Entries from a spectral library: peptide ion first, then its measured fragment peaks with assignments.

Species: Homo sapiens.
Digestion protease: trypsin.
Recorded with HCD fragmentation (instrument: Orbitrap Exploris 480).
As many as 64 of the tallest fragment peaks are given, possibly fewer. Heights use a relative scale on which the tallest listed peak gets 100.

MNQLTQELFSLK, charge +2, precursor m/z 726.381
{120.081, 11} (immonium F)
{129.066, 4}
{129.103, 13} (y1-18)
{130.087, 9} (y1-17)
{132.077, 8}
{136.076, 7}
{147.113, 20} (y1)
{159.077, 4}
{173.129, 3} (internal SL-28)
{175.119, 6}
{197.129, 4} (internal LT-18)
{201.070, 14}
{201.124, 3} (internal SL)
{214.155, 7} (internal QL-28)
{215.139, 3} (internal LT)
{218.096, 4} (a2)
{226.083, 6}
{229.065, 11} (b2-17)
{230.114, 5} (internal TQ)
{242.151, 5} (internal QL)
{243.109, 20} (internal NQ)
{243.133, 4} (internal EL)
{246.091, 32} (b2)
{258.109, 5} (internal QE)
{260.197, 9} (y2)
{263.118, 9}
{279.135, 5}
{325.188, 4}
{346.156, 3} (a3)
{347.229, 28} (y3)
{356.194, 5} (internal NQL)
{357.123, 15} (b3-17)
{359.155, 7} (internal TQE)
{371.193, 4} (internal QEL)
{374.150, 40} (b3)
{425.186, 10}
{442.212, 6}
{472.240, 8} (internal LTQE)
{487.233, 6} (b4)
{494.297, 23} (y4)
{571.258, 3} (b5-17)
{583.274, 3}
{585.829, 3}
{594.836, 13} (y10-18^2)
{607.382, 16} (y5)
{619.307, 3}
{643.344, 5}
{717.870, 3} (prec-17^2)
{736.425, 21} (y6)
{828.358, 3} (b7-17)
{846.476, 3} (y7-18)
{847.458, 13} (y7-17)
{864.483, 24} (y7)
{947.521, 5} (y8-18)
{965.531, 100} (y8)
{1060.607, 4} (y9-18)
{1078.615, 51} (y9)
{1188.658, 3} (y10-18)
{1189.647, 13} (y10-17)
{1206.674, 21} (y10)
{1303.692, 3} (y11-17)
{1314.652, 4}
{1320.717, 7} (y11)
{1331.686, 5}
How sure: 0.99

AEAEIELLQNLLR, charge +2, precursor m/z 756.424
{120.081, 10}
{129.102, 4}
{136.076, 9}
{155.082, 6}
{173.092, 27} (a2)
{175.119, 18} (y1)
{183.077, 3} (b2-18)
{185.129, 2}
{197.129, 3}
{201.087, 72} (b2)
{201.123, 2}
{215.139, 6} (internal EI-28)
{225.123, 2} (internal EI-18)
{228.584, 3}
{242.149, 2} (internal LQ)
{243.134, 11} (internal EI)
{269.150, 3}
{272.124, 28} (b3)
{283.144, 3}
{288.203, 10} (y2)
{312.119, 4} (internal EAE-18)
{314.171, 12} (internal AEI)
{330.130, 8} (internal EAE)
{354.166, 2} (internal EIE-18)
{356.218, 3} (internal IEL)
{358.124, 3}
{372.175, 3} (internal EIE)
{373.172, 8} (a4)
{383.156, 4} (b4-18)
{385.208, 3}
{401.167, 29} (b4)
{401.287, 4} (y3)
{425.203, 4}
{443.214, 7} (internal EAEI)
{469.229, 4}
{486.256, 5} (a5)
{496.241, 2} (b5-18)
{498.302, 2} (y4-17)
{513.351, 3}
{514.251, 6} (b5)
{515.330, 16} (y4)
{530.210, 3}
{556.298, 4}
{572.257, 2}
{625.378, 2}
{626.362, 4} (y5-17)
{627.333, 3}
{639.371, 4}
{643.293, 6} (b6)
{643.389, 35} (y5)
{695.911, 3}
{739.444, 2} (y6-17)
{852.532, 2} (y7-17)
{869.465, 2} (b8)
{869.556, 52} (y7)
{980.590, 5} (y8-18)
{981.578, 7} (y8-17)
{998.599, 100} (y8)
{1094.665, 2} (y9-17)
{1103.625, 2}
{1111.683, 51} (y9)
{1222.714, 3} (y10-18)
{1240.725, 19} (y10)
{1311.762, 19} (y11)
How sure: 0.99

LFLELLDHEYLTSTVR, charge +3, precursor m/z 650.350
{120.081, 88} (immonium F)
{129.103, 5}
{133.086, 18}
{136.076, 10} (immonium Y)
{145.050, 4}
{159.092, 3}
{175.119, 15} (y1)
{177.112, 5}
{199.181, 3}
{215.139, 14} (internal LT)
{228.590, 4}
{233.165, 100} (a2)
{243.134, 33} (internal LE)
{253.093, 3} (internal DH)
{261.160, 46} (b2)
{267.109, 3} (internal HE)
{342.204, 3} (internal LLD)
{356.218, 12} (internal LEL)
{366.179, 4} (internal LDH)
{374.244, 4} (b3)
{375.236, 3} (y3)
{382.135, 3} (internal DHE)
{390.203, 7} (internal FLE)
{462.268, 10} (y4)
{495.220, 3} (internal LDHE)
{503.286, 5} (b4)
{553.285, 17} (y9^2)
{563.315, 27} (y5)
{580.311, 3}
{586.331, 8}
{601.795, 4} (y10-18^2)
{608.306, 5}
{610.799, 13} (y10^2)
{633.372, 3}
{658.338, 3} (y11-18^2)
{667.341, 16} (y11^2)
{676.400, 20} (y6)
{693.392, 3}
{714.390, 3}
{721.388, 6}
{723.883, 29} (y12^2)
{737.348, 2}
{771.499, 3}
{779.400, 17} (y13-18^2)
{788.405, 27} (y13^2)
{822.439, 3} (y7-17)
{835.939, 7} (y14-18^2)
{839.462, 36} (y7)
{844.947, 69} (y14^2)
{850.432, 7}
{868.468, 3}
{900.412, 2}
{909.476, 3} (y15-18^2)
{918.482, 19} (y15^2)
{968.505, 38} (y8)
{997.501, 3}
{1013.495, 5}
{1105.563, 30} (y9)
{1110.583, 3} (b9)
{1126.582, 3}
{1220.591, 34} (y10)
{1273.641, 3} (b10)
{1333.675, 15} (y11)
{1446.758, 4} (y12)
How sure: 0.99

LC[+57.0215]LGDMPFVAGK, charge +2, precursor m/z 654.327
{120.081, 10} (immonium F)
{129.103, 14} (y1-18)
{130.086, 5} (y1-17)
{131.118, 92}
{133.043, 13} (immonium C(cam))
{136.076, 8}
{147.113, 10} (y1)
{155.118, 4}
{157.134, 18}
{174.058, 3}
{175.119, 4}
{183.113, 9}
{186.124, 4} (y2-18)
{187.108, 4} (y2-17)
{201.106, 4} (internal MP-28)
{204.135, 18} (y2)
{217.134, 6} (internal PF-28)
{229.101, 5} (internal MP)
{233.165, 3}
{240.069, 3}
{245.129, 11} (internal PF)
{246.127, 67} (a2)
{249.160, 3}
{257.096, 27}
{262.155, 4}
{274.122, 100} (b2)
{275.172, 35} (y3)
{277.155, 3}
{286.140, 6} (internal LGD)
{289.086, 6}
{296.198, 11}
{331.144, 6} (internal C[+57.0215]LG)
{344.198, 15} (internal PFV)
{360.159, 4}
{374.240, 18} (y4)
{376.169, 3} (internal MPF)
{387.206, 6} (b3)
{388.154, 9}
{415.234, 9} (internal PFVA)
{446.171, 7} (internal C[+57.0215]LGD)
{470.240, 3}
{475.239, 3} (internal MPFV)
{521.307, 3} (y5)
{548.218, 4}
{577.213, 3}
{587.281, 3}
{588.780, 3} (y11-18^2)
{618.361, 58} (y6)
{629.330, 4}
{647.286, 7}
{661.304, 4}
{700.373, 4}
{709.293, 15}
{718.323, 8}
{749.402, 31} (y7)
{760.369, 7}
{791.405, 7}
{808.362, 14}
{831.404, 5}
{864.429, 12} (y8)
{921.450, 94} (y9)
{1034.534, 75} (y10)
{1194.566, 8} (y11)
{1320.639, 5}
How sure: 0.99

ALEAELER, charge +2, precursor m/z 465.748
{120.081, 8}
{129.103, 12}
{130.086, 3}
{131.070, 3}
{136.076, 15}
{143.118, 2}
{147.113, 6}
{155.082, 2}
{155.118, 2}
{157.134, 26} (a2)
{158.093, 4} (y1-17)
{173.129, 8}
{175.119, 32} (y1)
{182.082, 3}
{183.113, 5}
{185.129, 9} (b2)
{185.165, 89}
{187.145, 3}
{200.140, 10}
{201.124, 5}
{209.092, 2}
{209.104, 2}
{213.160, 34}
{215.139, 2}
{228.135, 2}
{228.581, 3}
{229.119, 3}
{234.145, 2}
{243.134, 2}
{246.181, 2}
{253.119, 16}
{254.150, 2}
{262.152, 3}
{273.120, 2}
{305.162, 4}
{314.171, 2} (b3)
{316.115, 2}
{344.157, 2}
{359.672, 2}
{361.183, 6}
{374.239, 2}
{390.235, 2}
{417.245, 4} (y3)
{431.204, 2}
{448.229, 3}
{449.215, 4}
{490.226, 24}
{503.319, 2}
{546.287, 4} (y4)
{560.317, 4}
{574.358, 4}
{605.253, 33}
{617.326, 13} (y5)
{659.383, 2}
{685.393, 3}
{701.310, 2}
{702.414, 3}
{718.337, 100}
{728.358, 4} (y6-18)
{730.419, 7}
{731.411, 2}
{746.368, 25} (y6)
{792.408, 2}
{817.423, 13}
How sure: 0.99